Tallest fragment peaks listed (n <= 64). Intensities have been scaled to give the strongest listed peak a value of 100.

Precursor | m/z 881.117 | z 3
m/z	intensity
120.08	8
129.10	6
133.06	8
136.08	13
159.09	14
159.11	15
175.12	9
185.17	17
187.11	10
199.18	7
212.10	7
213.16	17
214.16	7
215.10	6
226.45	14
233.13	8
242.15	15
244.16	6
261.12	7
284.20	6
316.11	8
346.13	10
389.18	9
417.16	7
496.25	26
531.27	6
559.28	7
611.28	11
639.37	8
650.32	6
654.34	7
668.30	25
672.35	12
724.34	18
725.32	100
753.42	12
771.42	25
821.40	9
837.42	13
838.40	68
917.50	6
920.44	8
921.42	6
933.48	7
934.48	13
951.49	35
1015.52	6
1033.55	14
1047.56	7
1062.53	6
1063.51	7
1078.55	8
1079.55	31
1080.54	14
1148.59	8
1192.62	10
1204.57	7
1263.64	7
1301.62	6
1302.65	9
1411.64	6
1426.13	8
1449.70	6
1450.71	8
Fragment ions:
- imm(Y), 136.08
- y1, 175.12
- a2, 185.17
- b2, 213.16
- internal IQ-CO, 214.16
- internal IQ, 242.15
- b3, 284.20
- internal DEA, 316.11
- internal TDE, 346.13
- internal TDEA, 417.16
- y4, 496.25
- y10-H2O 2+, 531.27
- y5, 611.28
- b7-H2O, 654.34
- y6, 668.30
- b7, 672.35
- y7, 725.32
- b8-H2O, 753.42
- b8, 771.42
- y8, 838.40
- y9-H2O, 933.48
- b9, 934.48
- y9, 951.49
- b10, 1033.55
- y10-NH3, 1062.53
- y10, 1079.55
- y11, 1192.62
- b14, 1449.70
First choice: LVASETAVYVTDEAIQILGGN[Deamidated]GYTR
Est. probability: 98%
Close rivals: nothing close
Molecular formula: C116H185N29O41 | Share of listed intensity explained: 63% | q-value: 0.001 | Measured neutral mass: 2640.329 Da | Stretches of unproven order: L1-V2, S4-A7, T11-A14, G22-T24

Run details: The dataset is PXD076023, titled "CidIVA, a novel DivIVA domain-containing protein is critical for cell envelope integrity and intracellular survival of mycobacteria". Sample details: organism: Mycobacterium smegmatis; material: cell lysate immunoprecipitate; treatment: anti-FLAG pull-down; time: 12 h growth. Proteolytic enzyme: trypsin. Measured on orbitrap (HCD).